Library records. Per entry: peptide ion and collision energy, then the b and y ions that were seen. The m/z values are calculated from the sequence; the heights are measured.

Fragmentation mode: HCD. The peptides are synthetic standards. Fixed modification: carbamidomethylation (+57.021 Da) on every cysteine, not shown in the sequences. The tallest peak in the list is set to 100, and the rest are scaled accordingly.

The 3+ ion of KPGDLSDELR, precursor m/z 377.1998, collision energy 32
175.119 <54> y1+
199.605 <2> b4++
209.126 <4> y3++
226.155 <12> b2+
283.176 <7> b3+
288.203 <100> y2+
299.663 <1> b6++
398.203 <86> b4+
417.246 <74> y3+
452.722 <2> y8++
511.287 <53> b5+
532.273 <86> y4+
598.320 <5> b6+
619.305 <30> y5+
713.346 <5> b7+

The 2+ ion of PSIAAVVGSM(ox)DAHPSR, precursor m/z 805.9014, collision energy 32
175.119 <12> y1+
185.092 <46> b2+
262.151 <5> y2+
298.176 <49> b3+
359.204 <80> y3+
369.213 <51> b4+
440.250 <74> b5+
496.263 <22> y4+
536.746 <7> y10++
539.319 <57> b6+
567.300 <39> y5+
586.280 <5> y11++
621.798 <4> y12++
638.387 <14> b7+
657.317 <9> y13++
682.327 <8> y6+
695.409 <3> b8+
713.859 <9> y14++
757.375 <5> y15++
829.362 <5> y7+
916.394 <11> y8+
973.416 <100> y9+
1044.503 <4> b11+
1072.484 <88> y10+
1171.552 <47> y11+
1242.590 <35> y12+
1252.599 <19> b13+
1313.627 <24> y13+
1513.743 <3> y15+

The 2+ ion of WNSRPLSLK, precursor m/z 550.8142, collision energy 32
147.113 <100> y1+
260.197 <27> y2+
301.130 <11> b2+
347.229 <20> y3+
377.703 <2> b6++
388.162 <2> b3+
400.753 <3> y7++
421.219 <11> b7++
457.775 <16> y8++
460.313 <2> y4+
477.761 <5> b8++
544.263 <22> b4+
557.366 <17> y5+
641.315 <2> b5+
713.467 <5> y6+
754.399 <20> b6+
800.499 <48> y7+
841.432 <63> b7+
914.542 <66> y8+
954.516 <59> b8+

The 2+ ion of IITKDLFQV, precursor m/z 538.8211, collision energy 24
118.086 <6> y1+
227.175 <44> b2+
246.145 <14> y2+
328.223 <4> b3+
393.213 <3> y3+
416.252 <2> b7++
480.282 <20> b8++
571.345 <2> b5+
621.324 <1> y5+
684.429 <8> b6+
749.419 <5> y6+
831.497 <33> b7+
850.467 <100> y7+
959.556 <12> b8+
963.551 <11> y8+

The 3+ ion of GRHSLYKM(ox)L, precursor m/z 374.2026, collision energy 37
132.102 <15> y1+
176.098 <43> b3++
214.130 <100> b2+
219.614 <28> b4++
279.137 <23> y2+
351.189 <72> b3+
407.232 <12> y3+
438.221 <68> b4+
551.305 <61> b5+
714.368 <24> b6+
842.463 <9> b7+